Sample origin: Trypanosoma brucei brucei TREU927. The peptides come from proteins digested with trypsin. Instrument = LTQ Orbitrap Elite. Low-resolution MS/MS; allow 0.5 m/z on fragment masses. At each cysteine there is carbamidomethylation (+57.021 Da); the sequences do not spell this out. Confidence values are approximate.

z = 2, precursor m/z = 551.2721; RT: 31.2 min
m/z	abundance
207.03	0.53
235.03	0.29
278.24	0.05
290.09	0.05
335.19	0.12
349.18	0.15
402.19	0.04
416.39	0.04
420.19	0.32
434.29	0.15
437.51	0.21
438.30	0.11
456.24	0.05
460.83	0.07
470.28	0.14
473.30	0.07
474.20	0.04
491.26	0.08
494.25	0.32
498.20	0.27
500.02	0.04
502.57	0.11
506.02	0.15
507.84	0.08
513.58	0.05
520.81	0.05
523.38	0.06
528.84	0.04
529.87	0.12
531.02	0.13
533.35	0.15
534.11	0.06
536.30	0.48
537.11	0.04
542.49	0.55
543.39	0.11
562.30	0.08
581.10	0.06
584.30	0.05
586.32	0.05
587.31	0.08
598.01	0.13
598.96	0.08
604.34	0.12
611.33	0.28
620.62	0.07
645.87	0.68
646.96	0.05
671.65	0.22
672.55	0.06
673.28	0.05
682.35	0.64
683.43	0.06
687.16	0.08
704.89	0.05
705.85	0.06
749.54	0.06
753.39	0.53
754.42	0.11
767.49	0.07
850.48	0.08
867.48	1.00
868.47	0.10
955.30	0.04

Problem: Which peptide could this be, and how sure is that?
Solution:
1. SFNAALYGMK (confidence 99%)

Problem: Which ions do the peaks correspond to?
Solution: y2 at 278.24, y3 at 335.19, y4 at 498.20, y5 at 611.33, y6 at 682.35, y7 at 753.39, y8 at 867.48, y8 2+ at 434.29, y9 2+ at 507.84, b2 at 235.03, b3 at 349.18, b4 at 420.19, b5 at 491.26, b6 at 604.34, b7 at 767.49, b9 at 955.30, y8-NH3 at 850.48, b4-H2O at 402.19, b5-H2O at 473.30, b6-H2O at 586.32, b6-NH3 at 587.31, a2 at 207.03, parent-H2O 2+ at 542.49, y6 13C at 683.43, y7 13C at 754.42, y8 13C at 868.47

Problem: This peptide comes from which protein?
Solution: ATP-dependent RNA helicase (Tb04.1H19.1490, D6XFK8), residues 727 to 736.

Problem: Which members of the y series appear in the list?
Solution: y2, y3, y4, y5, y6, y7, y8 and y9.

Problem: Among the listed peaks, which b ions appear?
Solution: b2, b3, b4, b5, b6, b7 and b9.

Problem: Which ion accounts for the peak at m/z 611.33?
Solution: The peak at m/z 611.33 is y5: the last 5 residues (LYGMK), charge 1+.